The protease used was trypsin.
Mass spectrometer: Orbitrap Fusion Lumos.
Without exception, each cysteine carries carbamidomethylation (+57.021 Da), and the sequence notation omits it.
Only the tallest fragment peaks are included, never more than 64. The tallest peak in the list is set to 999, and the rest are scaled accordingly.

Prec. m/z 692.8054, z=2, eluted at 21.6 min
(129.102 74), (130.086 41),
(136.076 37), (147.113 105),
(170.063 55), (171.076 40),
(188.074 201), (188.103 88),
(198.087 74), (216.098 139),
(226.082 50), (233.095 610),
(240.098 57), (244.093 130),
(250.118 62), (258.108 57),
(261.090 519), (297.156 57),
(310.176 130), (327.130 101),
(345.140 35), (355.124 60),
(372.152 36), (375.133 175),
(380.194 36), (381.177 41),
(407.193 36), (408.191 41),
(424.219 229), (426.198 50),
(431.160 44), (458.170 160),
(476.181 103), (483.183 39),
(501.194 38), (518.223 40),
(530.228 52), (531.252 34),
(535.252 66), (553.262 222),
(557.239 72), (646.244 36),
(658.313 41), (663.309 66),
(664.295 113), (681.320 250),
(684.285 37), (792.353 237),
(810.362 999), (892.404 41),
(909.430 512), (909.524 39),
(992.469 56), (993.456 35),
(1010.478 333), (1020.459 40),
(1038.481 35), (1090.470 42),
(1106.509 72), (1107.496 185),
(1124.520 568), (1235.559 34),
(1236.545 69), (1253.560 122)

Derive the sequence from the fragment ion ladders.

A precursor at m/z 692.8054 with charge 2+ means a neutral mass of 1383.596 Da.

y series read C-terminus first; origin at water plus a proton (19.018):
y1 147.113: +128.095 = K
y2 310.176: +163.063 = Y
y3 424.219: +114.043 = N
y4 553.262: +129.043 = E
y5 681.320: +128.058 = Q
y6 810.362: +129.042 = E
y7 909.430: +99.068 = V
y8 1010.478: +101.048 = T
y9 1124.520: +114.042 = N
y10 1253.560: +129.040 = E
Subtracting the last y ion from MH+: 131.04 = M

From the N-terminus, the b series, with one proton (1.007) as its origin:
b2 261.090: +260.083 = perhaps E + M (order unknown)
b3 375.133: +114.043 = N
b4 476.181: +101.048 = T

The matched sequence, MENTVEQENYK, has a theoretical mass of 1383.598 Da.

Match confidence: 99%
Peak identities: 810.362 is y6, 233.095 is a2, 1124.520 is y9, 261.090 is b2, 909.430 is y7, 1010.478 is y8, 681.320 is y5, 792.353 is y6-H2O, 424.219 is y3, 553.262 is y4, 1107.496 is y9-NH3, 375.133 is b3, 458.170 is b4-H2O, 216.098 is NT internal, 244.093 is EN internal, 310.176 is y2, 1253.560 is y10, 664.295 is y5-NH3, 147.113 is y1, 476.181 is b4, 327.130 is ENT-H2O internal, 188.103 is NT-CO internal, 198.087 is NT-H2O internal, 129.102 is y1-H2O, 1106.509 is y9-H2O, 557.239 is b5-H2O, 1236.545 is y10-NH3, 663.309 is y5-H2O, 535.252 is y4-H2O, 258.108 is EQ internal, 240.098 is EQ-H2O internal, 992.469 is y8-H2O, 226.082 is EN-H2O internal, 892.404 is y7-NH3, 130.086 is y1-NH3, 501.194 is EQEN internal, 136.076 is Imm-Y, 372.152 is QEN internal, 407.193 is y3-NH3, 345.140 is ENT internal, 993.456 is y8-NH3, 1235.559 is y10-H2O